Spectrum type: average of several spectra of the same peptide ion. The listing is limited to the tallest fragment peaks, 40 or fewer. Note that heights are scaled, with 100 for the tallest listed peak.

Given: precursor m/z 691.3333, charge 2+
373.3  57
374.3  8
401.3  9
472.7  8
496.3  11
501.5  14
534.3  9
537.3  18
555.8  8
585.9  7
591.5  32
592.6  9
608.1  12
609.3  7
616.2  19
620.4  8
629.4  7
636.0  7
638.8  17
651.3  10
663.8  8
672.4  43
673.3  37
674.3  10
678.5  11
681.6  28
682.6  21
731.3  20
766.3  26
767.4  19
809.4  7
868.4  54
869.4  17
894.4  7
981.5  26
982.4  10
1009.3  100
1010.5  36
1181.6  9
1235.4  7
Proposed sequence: SLAEIHDQDPEK
Confidence: confident, 99%
Modified residues: none; Chemical formula: C58H92N16O23; Monoisotopic mass: 1380.6521 Da; Bond coverage: 9 of 11; Source protein: AP-1 complex subunit beta-1 (apl2, O43079); Position in protein: 187-198; Species: Schizosaccharomyces pombe; Order taken from the database: S1-L2, P10-E11
Peak labels: 373.3 (y3) | 616.2 (y5) | 731.3 (y6) | 868.4 (y7) | 981.5 (y8) | 555.8 (y9++) | 1181.6 (y10) | 591.5 (y10++) | 401.3 (b4) | 651.3 (b6) | 766.3 (b7) | 894.4 (b8) | 1009.3 (b9) | 1235.4 (b11) | 638.8 (y11-H2O++) | 496.3 (b5-H2O) | 374.3 (y3 isotope) | 869.4 (y7 isotope) | 982.4 (y8 isotope)

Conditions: Biological source: Schizosaccharomyces pombe. Method used for fragmentation: CID. Expect fragment mass errors of up to 0.5 m/z.